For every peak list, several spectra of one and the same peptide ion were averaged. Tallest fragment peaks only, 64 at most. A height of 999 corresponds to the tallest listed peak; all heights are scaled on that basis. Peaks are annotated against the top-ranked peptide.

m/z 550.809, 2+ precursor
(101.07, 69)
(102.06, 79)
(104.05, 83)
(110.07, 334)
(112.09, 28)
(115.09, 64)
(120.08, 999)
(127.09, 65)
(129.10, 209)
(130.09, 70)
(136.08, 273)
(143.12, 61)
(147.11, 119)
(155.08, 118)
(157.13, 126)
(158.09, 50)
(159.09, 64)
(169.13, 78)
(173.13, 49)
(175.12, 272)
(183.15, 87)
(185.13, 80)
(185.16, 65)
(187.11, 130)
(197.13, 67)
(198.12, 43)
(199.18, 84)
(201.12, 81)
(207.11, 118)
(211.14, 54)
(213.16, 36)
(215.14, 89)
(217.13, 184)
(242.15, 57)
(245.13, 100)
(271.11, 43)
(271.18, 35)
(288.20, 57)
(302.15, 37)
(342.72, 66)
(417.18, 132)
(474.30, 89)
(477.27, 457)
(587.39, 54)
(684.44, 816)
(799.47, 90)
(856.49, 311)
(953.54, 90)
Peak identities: 175.12 y1, 288.20 y2, 474.30 y4, 587.39 y5, 684.44 y6, 342.72 y6 2+, 799.47 y7, 856.49 y8, 953.54 y9, 477.27 y9 2+, 245.13 b2, 302.15 b3, 417.18 b4, 158.09 y1-NH3, 271.18 y2-NH3, 217.13 a2, 127.09 int(PG-CO), 155.08 int(PG), 173.13 int(LS-CO), 183.15 int(PL-CO), 185.16 int(VL-CO), 187.11 int(SV), 201.12 int(LS), 211.14 int(PL), 213.16 int(VL), 112.09 imm(R-NH3), 120.08 imm(F)
Assignment: FPGDPLSVLR (very high)
PTMs: none; Calculated mass: 1099.6026 Da; Matched intensity: 67%; Source protein: HTH-type transcriptional regulator AcrR (acrR, P0ACS9)

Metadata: Taxon: Escherichia coli. The technique used to fragment the peptides was HCD.